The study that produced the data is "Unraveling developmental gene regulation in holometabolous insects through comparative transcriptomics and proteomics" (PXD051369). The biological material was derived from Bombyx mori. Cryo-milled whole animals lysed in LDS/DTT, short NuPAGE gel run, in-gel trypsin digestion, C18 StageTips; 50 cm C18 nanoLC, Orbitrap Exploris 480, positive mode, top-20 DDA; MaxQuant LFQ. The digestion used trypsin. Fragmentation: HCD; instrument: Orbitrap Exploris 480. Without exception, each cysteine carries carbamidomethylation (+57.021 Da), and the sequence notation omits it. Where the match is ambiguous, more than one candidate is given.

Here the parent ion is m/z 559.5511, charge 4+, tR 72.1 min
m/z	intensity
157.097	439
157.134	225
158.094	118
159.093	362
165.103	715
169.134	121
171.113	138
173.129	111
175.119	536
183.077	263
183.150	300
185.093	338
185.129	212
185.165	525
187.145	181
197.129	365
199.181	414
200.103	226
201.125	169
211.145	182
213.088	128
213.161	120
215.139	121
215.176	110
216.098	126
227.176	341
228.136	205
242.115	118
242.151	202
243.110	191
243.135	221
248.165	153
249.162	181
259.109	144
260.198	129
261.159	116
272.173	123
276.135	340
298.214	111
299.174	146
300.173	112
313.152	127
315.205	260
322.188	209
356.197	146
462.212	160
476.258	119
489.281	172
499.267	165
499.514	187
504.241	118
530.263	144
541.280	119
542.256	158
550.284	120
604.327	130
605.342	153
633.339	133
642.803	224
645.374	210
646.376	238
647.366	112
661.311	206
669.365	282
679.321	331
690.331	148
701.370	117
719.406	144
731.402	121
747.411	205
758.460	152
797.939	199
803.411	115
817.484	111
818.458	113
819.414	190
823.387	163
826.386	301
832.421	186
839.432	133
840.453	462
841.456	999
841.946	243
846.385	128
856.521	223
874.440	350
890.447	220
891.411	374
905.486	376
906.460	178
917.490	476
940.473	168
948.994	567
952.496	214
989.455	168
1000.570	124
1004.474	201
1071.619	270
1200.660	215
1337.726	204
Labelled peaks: 260.198 [y2] | 645.374 [y5] | 758.460 [y6] | 1000.570 [y8] | 1071.619 [y9] | 1200.660 [y10] | 1337.726 [y11] | 669.365 [y11^2] | 747.411 [y13^2] | 797.939 [y14^2] | 841.456 [y15^2] | 905.486 [y17^2] | 948.994 [y18^2] | 499.267 [y19^4] | 242.151 [b3] | 940.473 [y18-NH3^2] | 499.514 [y19^4+i]
Peptide: AAVPSGASTGVHEALELRDNIK [99%]
Molecular formula: C95H159N29O33; Calculated monoisotopic mass: 2234.1655 Da; Mass error: +4.4 ppm; Cleavages seen: 13 of 21; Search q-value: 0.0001; Order not shown by the fragments: A1-V3, G6-A7, G10-V11, L15-E16, R18-N20, I21-K22